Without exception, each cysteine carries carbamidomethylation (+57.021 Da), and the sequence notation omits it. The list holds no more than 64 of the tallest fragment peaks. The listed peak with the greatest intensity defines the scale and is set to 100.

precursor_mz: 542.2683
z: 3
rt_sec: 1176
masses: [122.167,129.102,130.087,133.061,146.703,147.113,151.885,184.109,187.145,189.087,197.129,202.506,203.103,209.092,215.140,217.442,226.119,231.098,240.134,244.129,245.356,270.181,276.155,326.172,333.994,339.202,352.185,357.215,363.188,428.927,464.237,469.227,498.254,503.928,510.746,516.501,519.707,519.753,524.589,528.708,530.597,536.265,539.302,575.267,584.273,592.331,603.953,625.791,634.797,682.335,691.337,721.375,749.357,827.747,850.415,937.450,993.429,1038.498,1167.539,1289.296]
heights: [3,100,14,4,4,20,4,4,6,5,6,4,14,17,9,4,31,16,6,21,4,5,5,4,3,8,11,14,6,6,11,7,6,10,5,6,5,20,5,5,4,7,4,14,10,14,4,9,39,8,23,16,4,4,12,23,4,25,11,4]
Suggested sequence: DKLTETSEEKTSEK
Certainty: 99%
Other possibilities: n/a
Mods: none
Formula: C66H113N17O30
Calculated mass: 1623.7839 Da
Share of listed intensity explained: 81%
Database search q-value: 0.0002
Species: Trichoplusia ni
Residues the ladder does not order: none
What each peak is: y1-H2O at 129.102, y1-NH3 at 130.087, y1 at 147.113, int LT-CO at 187.145, int TS at 189.087, int LT-H2O at 197.129, int TE-CO at 203.103, int LT at 215.140, b2-H2O at 226.119, int TE at 231.098, b2 at 244.129, y2 at 276.155, b3-H2O at 339.202, y6-H2O^2+ at 352.185, b3 at 357.215, y3 at 363.188, y4 at 464.237, y8^2+ at 469.227, y13^3+ at 503.928, y9-H2O^2+ at 510.746, y9^2+ at 519.753, precursor-H2O^3+ at 536.265, y10-H2O^2+ at 575.267, y10^2+ at 584.273, y5 at 592.331, y11-H2O^2+ at 625.791, y11^2+ at 634.797, y12-H2O^2+ at 682.335, y12^2+ at 691.337, y6 at 721.375, y7 at 850.415, y8 at 937.450, y9 at 1038.498, y10 at 1167.539

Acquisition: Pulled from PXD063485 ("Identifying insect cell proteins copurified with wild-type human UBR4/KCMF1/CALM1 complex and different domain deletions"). Species: Trichoplusia ni. Digestion of the proteins employed Asp-N. Spectra from Orbitrap Exploris 480, fragmentation method HCD.